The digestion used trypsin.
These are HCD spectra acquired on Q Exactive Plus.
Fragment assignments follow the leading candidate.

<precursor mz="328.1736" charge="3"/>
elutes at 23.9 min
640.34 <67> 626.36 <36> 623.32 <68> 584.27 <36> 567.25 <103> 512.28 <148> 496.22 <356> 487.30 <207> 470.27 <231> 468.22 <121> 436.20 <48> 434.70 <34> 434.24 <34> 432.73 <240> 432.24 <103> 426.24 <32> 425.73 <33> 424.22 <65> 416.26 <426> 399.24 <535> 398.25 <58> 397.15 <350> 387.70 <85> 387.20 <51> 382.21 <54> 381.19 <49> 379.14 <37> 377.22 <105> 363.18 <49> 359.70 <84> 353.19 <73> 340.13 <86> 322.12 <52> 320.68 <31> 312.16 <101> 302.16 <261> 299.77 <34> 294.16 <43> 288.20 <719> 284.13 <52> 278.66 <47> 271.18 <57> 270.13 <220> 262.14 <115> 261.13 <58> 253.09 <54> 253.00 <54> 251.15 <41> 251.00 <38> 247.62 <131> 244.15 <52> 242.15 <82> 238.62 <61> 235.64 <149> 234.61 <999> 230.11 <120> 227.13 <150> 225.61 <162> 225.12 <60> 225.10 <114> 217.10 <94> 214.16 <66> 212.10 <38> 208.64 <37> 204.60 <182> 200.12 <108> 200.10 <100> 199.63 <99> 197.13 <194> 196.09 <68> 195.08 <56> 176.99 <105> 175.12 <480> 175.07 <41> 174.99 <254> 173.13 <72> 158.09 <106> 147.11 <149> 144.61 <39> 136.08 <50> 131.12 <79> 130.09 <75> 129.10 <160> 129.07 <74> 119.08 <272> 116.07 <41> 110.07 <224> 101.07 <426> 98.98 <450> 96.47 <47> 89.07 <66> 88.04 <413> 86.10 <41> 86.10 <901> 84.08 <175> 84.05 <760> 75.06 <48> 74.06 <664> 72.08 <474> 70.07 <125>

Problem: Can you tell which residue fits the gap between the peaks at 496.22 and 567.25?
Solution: They sit 71.03 apart, and that matches alanine (A) (residue mass 71.04).

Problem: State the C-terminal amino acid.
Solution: Arginine [R].

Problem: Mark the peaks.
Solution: 72.08 imm V | 84.05 imm Q-NH3 | 86.10 imm L/I | 88.04 a1 | 101.07 imm Q | 110.07 imm H | 144.61 y2(2+) | 158.09 y1-NH3 | 175.07 a2 | 175.12 y1 | 200.10 AQ internal | 200.12 y3-NH3(2+) | 208.64 y3(2+) | 214.16 QI-CO internal | 225.10 SH internal | 235.64 y4-NH3(2+) | 242.15 QI internal | 244.15 y4(2+) | 271.18 y2-NH3 | 284.13 b6(2+) | 288.20 y2 | 294.16 HGV internal | 322.12 b3-H2O | 340.13 b3 | 379.14 b4-H2O | 381.19 SHGV internal | 382.21 y7-NH3(2+) | 397.15 b4 | 398.25 y3-H2O | 399.24 y3-NH3 | 416.26 y3 | 425.73 y8-NH3(2+) | 434.24 y8(2+) | 468.22 a5 | 470.27 y4-NH3 | 487.30 y4 | 496.22 b5 | 567.25 b6 | 626.36 y6-NH3

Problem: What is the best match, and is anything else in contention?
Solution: DSHGVAQIR, probability 99%